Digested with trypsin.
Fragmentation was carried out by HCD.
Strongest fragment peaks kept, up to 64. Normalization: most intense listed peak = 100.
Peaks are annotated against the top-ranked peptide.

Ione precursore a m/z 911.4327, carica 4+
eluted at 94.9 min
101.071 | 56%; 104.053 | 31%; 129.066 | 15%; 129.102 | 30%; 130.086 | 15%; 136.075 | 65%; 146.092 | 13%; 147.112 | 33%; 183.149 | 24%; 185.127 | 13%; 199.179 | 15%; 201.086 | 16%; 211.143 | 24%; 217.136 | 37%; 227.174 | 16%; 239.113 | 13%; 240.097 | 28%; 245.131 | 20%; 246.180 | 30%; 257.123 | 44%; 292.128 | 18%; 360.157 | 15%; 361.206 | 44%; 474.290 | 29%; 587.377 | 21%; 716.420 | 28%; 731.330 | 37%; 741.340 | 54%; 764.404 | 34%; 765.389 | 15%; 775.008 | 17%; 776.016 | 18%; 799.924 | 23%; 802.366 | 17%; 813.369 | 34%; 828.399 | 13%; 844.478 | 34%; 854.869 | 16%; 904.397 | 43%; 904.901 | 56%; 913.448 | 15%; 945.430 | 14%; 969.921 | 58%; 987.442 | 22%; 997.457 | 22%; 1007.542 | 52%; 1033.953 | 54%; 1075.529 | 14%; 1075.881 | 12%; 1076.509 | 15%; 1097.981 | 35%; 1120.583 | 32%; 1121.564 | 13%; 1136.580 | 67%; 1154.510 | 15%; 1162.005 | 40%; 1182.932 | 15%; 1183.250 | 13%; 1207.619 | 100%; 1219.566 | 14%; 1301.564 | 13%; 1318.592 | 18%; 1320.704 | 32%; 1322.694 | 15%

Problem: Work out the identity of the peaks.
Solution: 1207.619 y10; 1136.580 y9; 136.075 imm. Y; 969.921 b16^2; 101.071 imm. Q; 904.901 b15^2 M+1; 1033.953 b17^2; 1007.542 y8; 361.206 y3; 257.123 int QQ; 904.397 b15^2; 1162.005 b19^2; 217.136 a2; 1097.981 b18^2; 844.478 y7; 147.112 y1; 1320.704 y11; 104.053 imm. M; 129.102 y1-H2O; 246.180 y2; 474.290 y4; 716.420 y6; 587.377 y5; 245.131 b2; 292.128 int YQ; 1318.592 b22^2; 775.008 b19^3; 201.086 int AE; 227.174 int LL; 854.869 b14^2; 130.086 y1-NH3; 360.157 b3; 199.179 int LL-CO; 945.430 b8; 185.127 int LA

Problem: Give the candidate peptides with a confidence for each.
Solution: MLDAKEQEMTEMRDVMQQQLAEYQELLDVK (0.99)

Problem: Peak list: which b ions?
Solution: b2, b3, b8, b14, b15, b16, b17, b18, b19 and b22.

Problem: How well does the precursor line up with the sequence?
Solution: Error in ppm: -1.9 (calculated m/z 911.4344).